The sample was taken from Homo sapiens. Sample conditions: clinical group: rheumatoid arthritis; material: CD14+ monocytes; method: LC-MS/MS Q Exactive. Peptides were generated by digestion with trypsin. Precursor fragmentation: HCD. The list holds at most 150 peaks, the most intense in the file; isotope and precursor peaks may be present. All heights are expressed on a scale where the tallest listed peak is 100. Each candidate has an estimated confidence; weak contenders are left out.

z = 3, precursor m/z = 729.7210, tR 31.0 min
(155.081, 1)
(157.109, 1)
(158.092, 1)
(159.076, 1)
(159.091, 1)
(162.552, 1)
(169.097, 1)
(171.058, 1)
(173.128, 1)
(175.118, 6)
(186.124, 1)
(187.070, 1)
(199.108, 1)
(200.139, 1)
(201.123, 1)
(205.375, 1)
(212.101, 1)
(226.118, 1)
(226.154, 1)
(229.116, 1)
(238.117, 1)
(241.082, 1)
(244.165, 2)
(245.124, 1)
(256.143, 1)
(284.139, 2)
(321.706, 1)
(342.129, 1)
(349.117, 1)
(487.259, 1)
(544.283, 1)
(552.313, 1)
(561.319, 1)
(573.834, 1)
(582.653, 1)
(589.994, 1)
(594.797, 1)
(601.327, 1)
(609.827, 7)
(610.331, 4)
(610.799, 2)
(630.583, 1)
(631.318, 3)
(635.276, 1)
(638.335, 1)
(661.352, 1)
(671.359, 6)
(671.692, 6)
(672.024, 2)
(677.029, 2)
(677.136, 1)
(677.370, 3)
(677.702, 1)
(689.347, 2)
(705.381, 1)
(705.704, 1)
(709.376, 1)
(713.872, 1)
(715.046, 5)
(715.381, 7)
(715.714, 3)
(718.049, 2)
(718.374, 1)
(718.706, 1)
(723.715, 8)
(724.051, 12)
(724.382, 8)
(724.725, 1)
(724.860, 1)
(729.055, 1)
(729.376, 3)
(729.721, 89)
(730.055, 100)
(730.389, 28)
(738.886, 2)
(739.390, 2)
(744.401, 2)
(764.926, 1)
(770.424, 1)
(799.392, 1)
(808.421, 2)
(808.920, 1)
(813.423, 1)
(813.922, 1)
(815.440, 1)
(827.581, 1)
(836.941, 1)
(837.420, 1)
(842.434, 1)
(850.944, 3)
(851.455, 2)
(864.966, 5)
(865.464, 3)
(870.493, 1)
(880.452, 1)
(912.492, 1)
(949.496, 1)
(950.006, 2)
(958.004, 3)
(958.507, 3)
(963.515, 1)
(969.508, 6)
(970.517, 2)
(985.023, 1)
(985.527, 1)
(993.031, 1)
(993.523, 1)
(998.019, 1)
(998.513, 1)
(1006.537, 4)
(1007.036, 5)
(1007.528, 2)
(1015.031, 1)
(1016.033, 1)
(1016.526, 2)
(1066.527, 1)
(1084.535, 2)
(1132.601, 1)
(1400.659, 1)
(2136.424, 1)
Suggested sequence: GTPWLRVHRDGPALSGPQSR
How sure: high, 99%
Runners-up: none found
Formula: C95H151N33O27
Monoisotopic mass: 2186.1457 Da
Intensity explained: 83%
Protein match: Thymidine phosphorylase (TYMP, P19971)
Taxon: Homo sapiens
Order not shown by the fragments: G1-T2, P3-R6, H8-R9, P17-Q18
Peak labels: {"175.118": "y1", "487.259": "y4", "544.283": "y5", "631.318": "y6", "744.401": "y7", "815.440": "y8", "912.492": "y9", "969.508": "y10", "1084.535": "y11", "689.347": "y13(2+)", "738.886": "y14(2+)", "1015.031": "y18(2+)", "677.029": "y18(3+)", "159.076": "b2", "552.313": "b9(2+)", "609.827": "b10(2+)", "638.335": "b11(2+)", "850.944": "b16(2+)", "963.515": "b18(2+)", "157.109": "y1-H2O", "158.092": "y1-NH3", "245.124": "y2-NH3", "1066.527": "y11-H2O", "808.421": "y15-NH3(2+)", "864.966": "y16-NH3(2+)", "958.004": "y17-NH3(2+)", "1006.537": "y18-NH3(2+)", "238.117": "b3-H2O", "601.327": "b10-NH3(2+)", "713.872": "b13-NH3(2+)", "770.424": "b14-NH3(2+)", "813.423": "b15-H2O(2+)", "813.922": "b15-NH3(2+)", "842.434": "b16-NH3(2+)", "998.019": "b19-H2O(2+)", "723.715": "p-H2O(3+)", "724.051": "p-NH3(3+)", "729.721": "p(3+)", "155.081": "GP internal", "169.097": "PA internal", "173.128": "LS-CO internal", "199.108": "TP internal", "201.123": "LS internal", "226.118": "PQ internal", "256.143": "PW-CO internal", "284.139": "PW internal", "159.091": "imm. W", "610.331": "b10(2+)+i", "677.370": "y18(3+)+i", "677.702": "y18(3+)+2i", "724.382": "p-NH3(3+)+i", "730.055": "p(3+)+i", "730.389": "p(3+)+2i", "739.390": "y14(2+)+i", "808.920": "y15-NH3(2+)+i", "865.464": "y16-NH3(2+)+i", "958.507": "y17-NH3(2+)+i", "970.517": "y10+i", "998.513": "b19-H2O(2+)+i", "1007.036": "y18-NH3(2+)+i"}